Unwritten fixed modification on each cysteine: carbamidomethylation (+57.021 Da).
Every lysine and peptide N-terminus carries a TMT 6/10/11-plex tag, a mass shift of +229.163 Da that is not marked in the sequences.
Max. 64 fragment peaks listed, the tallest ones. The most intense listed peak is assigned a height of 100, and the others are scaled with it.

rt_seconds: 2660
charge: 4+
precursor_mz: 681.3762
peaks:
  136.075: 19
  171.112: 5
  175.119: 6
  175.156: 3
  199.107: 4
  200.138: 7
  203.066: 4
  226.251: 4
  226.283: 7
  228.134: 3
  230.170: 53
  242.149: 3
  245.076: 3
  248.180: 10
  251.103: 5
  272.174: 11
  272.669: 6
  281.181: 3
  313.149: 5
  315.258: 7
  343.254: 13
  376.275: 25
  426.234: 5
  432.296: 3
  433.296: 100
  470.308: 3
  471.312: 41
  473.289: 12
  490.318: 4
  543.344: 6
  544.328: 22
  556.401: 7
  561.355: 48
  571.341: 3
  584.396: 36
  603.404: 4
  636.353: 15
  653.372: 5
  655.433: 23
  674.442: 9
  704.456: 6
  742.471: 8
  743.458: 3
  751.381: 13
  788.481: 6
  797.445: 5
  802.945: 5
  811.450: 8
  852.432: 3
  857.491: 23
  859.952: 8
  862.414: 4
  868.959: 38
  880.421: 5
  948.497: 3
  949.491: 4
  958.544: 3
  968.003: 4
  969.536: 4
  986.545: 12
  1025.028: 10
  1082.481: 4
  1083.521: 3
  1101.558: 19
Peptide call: LQIASDEN[Deamidated]YKDPTNLQGK
Confidence: 0.99
Lower-ranked matches: none in contention
Elemental formula: C111[13C]12H199N26[15N]3O39
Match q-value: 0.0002
Source protein: Spectrin alpha chain, non-erythrocytic 1 (SPTAN1, Q13813)
Stretches of unproven order: E7-N8, Y9-K10, P12-T13
Explained peaks: 376.275 [y1] | 433.296 [y2] | 561.355 [y3] | 281.181 [y3(2+)] | 674.442 [y4] | 788.481 [y5] | 343.254 [b1] | 471.312 [b2] | 584.396 [b3] | 655.433 [b4] | 742.471 [b5] | 857.491 [b6] | 1101.558 [b8] | 811.450 [b10(2+)] | 868.959 [b11(2+)] | 968.003 [b13(2+)] | 1025.028 [b14(2+)] | 543.344 [y3-H2O] | 544.328 [y3-NH3] | 272.669 [y3-NH3(2+)] | 859.952 [b11-H2O(2+)] | 315.258 [a1] | 556.401 [a3] | 171.112 [internal-PT-CO] | 199.107 [internal-PT] | 200.138 [internal-NL-CO] | 203.066 [internal-SD] | 228.134 [internal-NL] | 242.149 [internal-QI] | 245.076 [internal-DE] | 313.149 [internal-PTN] | 426.234 [internal-PTNL] | 473.289 [internal-KD] | 636.353 [internal-N[Deamidated]YK] | 751.381 [internal-N[Deamidated]YKD] | 136.075 [immonium Y] | 230.170 [intact tag]

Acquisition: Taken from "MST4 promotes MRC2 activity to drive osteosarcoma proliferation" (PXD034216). The biological source of the sample is Homo sapiens. The peptides result from digestion with trypsin. Measured on Orbitrap Fusion (HCD).